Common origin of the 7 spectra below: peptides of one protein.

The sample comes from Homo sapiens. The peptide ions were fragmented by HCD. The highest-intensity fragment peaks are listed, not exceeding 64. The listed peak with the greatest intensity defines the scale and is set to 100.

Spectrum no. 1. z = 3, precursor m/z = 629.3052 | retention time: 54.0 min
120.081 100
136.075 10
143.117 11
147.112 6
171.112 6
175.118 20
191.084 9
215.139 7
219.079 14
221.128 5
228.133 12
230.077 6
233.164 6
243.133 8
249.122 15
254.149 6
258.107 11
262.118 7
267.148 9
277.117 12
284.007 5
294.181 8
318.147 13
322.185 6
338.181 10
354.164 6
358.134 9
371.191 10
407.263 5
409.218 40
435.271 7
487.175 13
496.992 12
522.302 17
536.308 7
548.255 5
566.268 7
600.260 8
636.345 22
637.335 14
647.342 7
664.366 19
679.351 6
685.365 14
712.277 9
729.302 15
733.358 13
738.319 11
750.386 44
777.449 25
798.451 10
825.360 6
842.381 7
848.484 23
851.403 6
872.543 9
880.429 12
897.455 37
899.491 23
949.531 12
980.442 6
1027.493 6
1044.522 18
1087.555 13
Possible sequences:
#1 NDQELEIFFNNIAYR: 99%
Assigned peaks: 120.081: Imm-F; 136.075: Imm-Y; 175.118: y1; 215.139: internal EL-CO; 228.133: internal NI; 230.077: b2; 243.133: internal EL; 258.107: internal QE; 262.118: internal FN; 338.181: y2; 358.134: b3; 371.191: internal QEL; 409.218: y3; 487.175: b4; 522.302: y4; 600.260: b5; 636.345: y5; 712.277: b6-NH3; 729.302: b6; 733.358: y6-NH3; 750.386: y6; 825.360: b7-NH3; 842.381: b7; 880.429: y7-NH3; 897.455: y7; 1027.493: y8-NH3; 1044.522: y8

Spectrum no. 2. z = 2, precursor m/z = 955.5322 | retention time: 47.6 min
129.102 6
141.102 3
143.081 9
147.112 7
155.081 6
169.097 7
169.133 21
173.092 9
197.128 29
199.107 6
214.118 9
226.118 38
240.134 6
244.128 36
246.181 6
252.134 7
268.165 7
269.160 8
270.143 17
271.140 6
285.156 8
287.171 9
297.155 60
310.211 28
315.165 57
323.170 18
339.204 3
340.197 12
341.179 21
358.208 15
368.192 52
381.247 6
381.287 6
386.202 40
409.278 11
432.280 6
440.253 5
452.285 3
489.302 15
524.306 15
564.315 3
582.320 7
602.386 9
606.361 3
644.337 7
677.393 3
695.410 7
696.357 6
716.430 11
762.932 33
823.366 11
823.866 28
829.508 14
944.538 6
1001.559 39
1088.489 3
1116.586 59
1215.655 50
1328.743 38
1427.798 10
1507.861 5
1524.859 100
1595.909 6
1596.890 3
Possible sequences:
#1 AATAAPVLVDGDLNLGSVVK: 99%
Assigned peaks: 129.102: y1-H2O; 141.102: internal AP-CO; 143.081: b2; 147.112: y1; 155.081: internal AT-H2O; 169.097: internal AP; 169.133: internal PV-CO; 173.092: internal AT; 197.128: internal PV; 226.118: b3-H2O; 240.134: internal AAP; 244.128: b3; 246.181: y2; 268.165: internal APV; 285.156: internal NLG; 287.171: a4; 297.155: b4-H2O; 310.211: internal PVL; 315.165: b4; 339.204: internal AAPV; 341.179: internal TAAP; 358.208: a5; 368.192: b5-H2O; 381.247: internal APVL; 386.202: b5; 409.278: internal PVLV; 432.280: y4; 489.302: y5; 524.306: internal PVLVD; 564.315: b7-H2O; 582.320: b7; 602.386: y6; 677.393: b8-H2O; 695.410: b8; 716.430: y7; 762.932: y15(2+); 829.508: y8; 944.538: y9; 1001.559: y10; 1116.586: y11; 1215.655: y12; 1328.743: y13; 1427.798: y14; 1524.859: y15; 1595.909: y16

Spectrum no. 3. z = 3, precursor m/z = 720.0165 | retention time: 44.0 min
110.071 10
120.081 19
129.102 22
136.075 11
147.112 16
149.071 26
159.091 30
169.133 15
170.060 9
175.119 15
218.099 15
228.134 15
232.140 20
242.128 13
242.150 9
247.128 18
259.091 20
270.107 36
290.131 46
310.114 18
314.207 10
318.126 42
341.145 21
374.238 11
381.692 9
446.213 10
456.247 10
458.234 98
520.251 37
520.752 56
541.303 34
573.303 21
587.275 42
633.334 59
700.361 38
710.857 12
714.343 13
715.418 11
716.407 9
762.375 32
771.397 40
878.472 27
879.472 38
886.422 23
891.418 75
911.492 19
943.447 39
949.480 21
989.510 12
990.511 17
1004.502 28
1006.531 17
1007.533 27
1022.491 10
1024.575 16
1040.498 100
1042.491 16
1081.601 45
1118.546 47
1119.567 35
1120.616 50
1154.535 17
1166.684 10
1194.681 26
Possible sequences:
#1 HGDPLIEELNPGDALEPEGR: 99%
Assigned peaks: 110.071: Imm-H; 175.119: y1; 228.134: internal LN; 232.140: y2; 259.091: internal EE; 270.107: internal GDP; 310.114: b3; 341.145: internal PGDA; 381.692: b7(2+); 446.213: b8(2+); 458.234: y4; 520.251: b5; 520.752: y10(2+); 587.275: y5; 633.334: b6; 700.361: y6; 714.343: parent-NH3(3+); 762.375: b7; 771.397: y7; 886.422: y8; 891.418: b8; 943.447: y9; 1004.502: b9; 1022.491: y10-H2O; 1040.498: y10; 1118.546: b10; 1154.535: y11

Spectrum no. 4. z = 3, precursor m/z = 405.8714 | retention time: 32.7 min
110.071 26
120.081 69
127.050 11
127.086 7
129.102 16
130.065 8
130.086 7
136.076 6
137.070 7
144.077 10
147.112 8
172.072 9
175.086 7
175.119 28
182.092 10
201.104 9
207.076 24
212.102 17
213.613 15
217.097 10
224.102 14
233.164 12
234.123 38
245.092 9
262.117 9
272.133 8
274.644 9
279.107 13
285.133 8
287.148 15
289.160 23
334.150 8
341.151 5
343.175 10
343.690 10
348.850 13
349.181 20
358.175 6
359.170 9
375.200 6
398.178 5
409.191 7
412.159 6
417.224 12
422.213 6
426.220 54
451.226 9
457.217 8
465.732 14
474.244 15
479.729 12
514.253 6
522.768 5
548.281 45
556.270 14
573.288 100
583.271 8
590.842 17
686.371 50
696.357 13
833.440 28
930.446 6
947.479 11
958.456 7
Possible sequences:
#1 NGPNFLFHNR: 99%
Assigned peaks: 110.071: Imm-H; 120.081: Imm-F; 144.077: a2; 172.072: b2; 175.119: y1; 212.102: internal PN; 213.613: y3(2+); 234.123: internal NF-CO; 262.117: internal NF; 272.133: y2-NH3; 285.133: internal FH; 287.148: y4(2+); 289.160: y2; 343.690: y5(2+); 348.850: y8(3+); 359.170: internal PNF; 375.200: internal NFL; 409.191: y3-NH3; 417.224: y6(2+); 426.220: y3; 465.732: y7-NH3(2+); 474.244: y7(2+); 514.253: y8-NH3(2+); 522.768: y8(2+); 573.288: y4; 686.371: y5; 833.440: y6; 947.479: y7

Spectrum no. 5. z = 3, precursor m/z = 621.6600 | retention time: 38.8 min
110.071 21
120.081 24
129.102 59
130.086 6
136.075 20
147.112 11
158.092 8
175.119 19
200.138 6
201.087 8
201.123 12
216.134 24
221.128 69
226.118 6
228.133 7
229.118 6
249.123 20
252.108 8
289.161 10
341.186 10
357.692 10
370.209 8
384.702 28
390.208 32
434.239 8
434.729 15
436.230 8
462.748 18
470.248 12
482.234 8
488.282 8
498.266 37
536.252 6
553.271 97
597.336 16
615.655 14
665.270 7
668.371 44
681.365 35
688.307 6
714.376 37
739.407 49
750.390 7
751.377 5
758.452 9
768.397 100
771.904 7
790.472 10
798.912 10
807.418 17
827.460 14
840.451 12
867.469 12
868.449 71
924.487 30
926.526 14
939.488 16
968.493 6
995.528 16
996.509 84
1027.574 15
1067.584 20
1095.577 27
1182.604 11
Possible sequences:
#1 (+42.01)-ALRDVAAEAGVSKYTGGR: 99%
Assigned peaks: 136.075: Imm-Y; 158.092: y1-NH3; 175.119: y1; 201.087: internal AE; 216.134: internal SK; 228.133: internal AGV; 289.161: y3; 341.186: y6(2+); 370.209: b7(2+); 384.702: y7(2+); 390.208: y4; 434.239: y8(2+); 434.729: b8(2+); 462.748: y9(2+); 470.248: b9(2+); 498.266: b4; 553.271: y5; 597.336: b5; 615.655: parent-H2O(3+); 668.371: b6; 681.365: y6; 739.407: b7; 750.390: y7-H2O; 751.377: y7-NH3; 768.397: y7; 807.418: b16-H2O(2+); 840.451: a8; 867.469: y8; 868.449: b8; 924.487: y9; 939.488: b9; 995.528: y10; 996.509: b10; 1067.584: a11; 1095.577: b11; 1182.604: b12

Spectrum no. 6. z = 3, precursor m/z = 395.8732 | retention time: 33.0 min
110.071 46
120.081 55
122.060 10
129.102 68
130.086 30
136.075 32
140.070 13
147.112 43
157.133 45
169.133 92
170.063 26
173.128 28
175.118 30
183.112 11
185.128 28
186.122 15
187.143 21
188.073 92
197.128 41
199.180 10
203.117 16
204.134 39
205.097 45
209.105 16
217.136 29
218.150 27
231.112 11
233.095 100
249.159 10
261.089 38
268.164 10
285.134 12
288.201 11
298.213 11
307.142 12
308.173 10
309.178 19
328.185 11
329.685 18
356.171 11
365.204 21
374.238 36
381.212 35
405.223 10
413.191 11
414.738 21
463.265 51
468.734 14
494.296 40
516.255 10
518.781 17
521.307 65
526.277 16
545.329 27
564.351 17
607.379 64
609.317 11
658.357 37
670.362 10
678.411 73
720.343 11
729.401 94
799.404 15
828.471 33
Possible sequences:
#1 MEPVAHFGLGK: 99%
Assigned peaks: 110.071: Imm-H; 120.081: Imm-F; 129.102: y1-H2O; 130.086: y1-NH3; 147.112: y1; 186.122: y2-H2O; 204.134: y2; 233.095: a2; 261.089: b2; 268.164: internal PVA; 308.173: internal VAH; 309.178: y9(3+); 329.685: y6(2+); 356.171: internal AHF; 365.204: y7(2+); 374.238: y4; 405.223: internal PVAH; 413.191: internal AHFG; 414.738: y8(2+); 463.265: y9(2+); 518.781: y10-H2O(2+); 521.307: y5; 729.401: y7; 828.471: y8

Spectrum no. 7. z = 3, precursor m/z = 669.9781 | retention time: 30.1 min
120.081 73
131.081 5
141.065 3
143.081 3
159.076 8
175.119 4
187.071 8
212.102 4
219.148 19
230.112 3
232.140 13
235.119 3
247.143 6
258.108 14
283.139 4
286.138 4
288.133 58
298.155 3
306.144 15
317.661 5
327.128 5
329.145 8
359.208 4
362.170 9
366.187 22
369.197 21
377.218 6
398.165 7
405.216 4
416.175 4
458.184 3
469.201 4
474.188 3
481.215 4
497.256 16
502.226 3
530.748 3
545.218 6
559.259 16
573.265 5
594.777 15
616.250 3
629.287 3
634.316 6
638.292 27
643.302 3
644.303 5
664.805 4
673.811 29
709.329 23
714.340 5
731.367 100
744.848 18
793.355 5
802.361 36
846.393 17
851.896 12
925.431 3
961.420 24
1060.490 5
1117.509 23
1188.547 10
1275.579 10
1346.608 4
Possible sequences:
#1 GTFVDAAASAGVDDPHQHGR: 99%
Assigned peaks: 120.081: Imm-F; 131.081: a2; 141.065: b2-H2O; 143.081: internal AA; 159.076: b2; 175.119: y1; 187.071: internal DA; 212.102: internal AAS-H2O; 219.148: internal FV-CO; 230.112: internal AAS; 232.140: y2; 235.119: internal PH; 247.143: internal FV; 258.108: internal DAA; 286.138: internal VDA; 288.133: b3-H2O; 306.144: b3; 317.661: y5(2+); 329.145: internal DAAA; 362.170: internal FVD; 366.187: y6(2+); 369.197: y3; 377.218: a4; 405.216: b4; 481.215: y8(2+); 497.256: y4; 502.226: b5-H2O; 530.748: y9(2+); 559.259: y10(2+); 573.265: b6-H2O; 594.777: y11(2+); 629.287: y12-H2O(2+); 634.316: y5; 638.292: y12(2+); 644.303: b7-H2O; 664.805: y13-H2O(2+); 673.811: y13(2+); 709.329: y14(2+); 714.340: y6-NH3; 731.367: y6; 744.848: y15(2+); 793.355: y16-H2O(2+); 802.361: y16(2+); 846.393: y7; 851.896: y17(2+); 925.431: y18(2+); 961.420: y8; 1060.490: y9; 1117.509: y10; 1188.547: y11; 1275.579: y12; 1346.608: y13

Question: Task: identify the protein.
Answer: Cartilage acidic protein 1 (CRTAC1, Q9NQ79).

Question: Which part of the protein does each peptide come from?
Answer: ALRDVAAEAGVSKYTGGR (224-241), NGPNFLFHNR (262-271), GTFVDAAASAGVDDPHQHGR (274-293), NDQELEIFFNNIAYR (355-369), HGDPLIEELNPGDALEPEGR (384-403), MEPVAHFGLGK (487-497), AATAAPVLVDGDLNLGSVVK (635-654).

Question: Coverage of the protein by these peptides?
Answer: Coverage = 114/661 residues = 17%.